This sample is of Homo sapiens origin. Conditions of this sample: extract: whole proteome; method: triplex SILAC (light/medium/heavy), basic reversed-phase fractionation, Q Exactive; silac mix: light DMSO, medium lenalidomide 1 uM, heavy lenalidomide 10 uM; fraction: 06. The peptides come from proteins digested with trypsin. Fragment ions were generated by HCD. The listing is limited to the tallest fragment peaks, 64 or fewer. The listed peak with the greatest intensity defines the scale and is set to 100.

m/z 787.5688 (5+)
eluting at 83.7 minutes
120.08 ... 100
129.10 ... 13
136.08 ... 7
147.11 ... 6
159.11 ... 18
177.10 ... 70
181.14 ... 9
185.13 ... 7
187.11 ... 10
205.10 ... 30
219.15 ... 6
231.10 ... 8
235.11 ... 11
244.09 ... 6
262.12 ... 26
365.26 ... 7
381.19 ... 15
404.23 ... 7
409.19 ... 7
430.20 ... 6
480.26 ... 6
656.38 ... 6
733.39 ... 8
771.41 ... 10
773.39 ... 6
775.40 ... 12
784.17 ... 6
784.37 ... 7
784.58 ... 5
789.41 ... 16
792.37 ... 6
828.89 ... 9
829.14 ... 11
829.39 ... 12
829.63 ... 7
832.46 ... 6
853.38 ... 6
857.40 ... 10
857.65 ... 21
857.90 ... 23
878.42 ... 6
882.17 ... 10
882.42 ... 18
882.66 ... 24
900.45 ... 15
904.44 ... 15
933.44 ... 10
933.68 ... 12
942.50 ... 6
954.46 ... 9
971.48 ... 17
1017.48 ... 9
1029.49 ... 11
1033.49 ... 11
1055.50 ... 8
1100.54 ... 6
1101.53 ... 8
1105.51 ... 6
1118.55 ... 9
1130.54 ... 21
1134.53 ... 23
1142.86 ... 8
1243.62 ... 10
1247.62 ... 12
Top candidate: GFGFVDFNSEEDAKAAKEAMEDGEIDGNKVTLDWAK
Certainty: 90%
Alternative assignments: nothing close
Monoisotopic mass: 3932.8051 Da | Explained intensity: 39% | Bonds covered: 10 of 35 | Protein match: Nucleolin (NCL, P19338) | Residues: 611-646 | Measured neutral mass: 3932.808 Da | Residues whose order the peaks leave open: G1-F2, D6-F7, S9-K29, T31-D33, W34-A35
Annotation: 147.11 y1, 404.23 y3, 733.39 y6, 832.46 y7, 1017.48 y28+++, 1055.50 y29+++, 1142.86 y31+++, 205.10 b2, 262.12 b3, 409.19 b4, 129.10 y1-H2O, 177.10 a2, 381.19 a4, 784.17 precursor-NH3^5, 120.08 F immonium, 784.37 precursor-NH3^5 isotope, 784.58 precursor-NH3^5 2nd isotope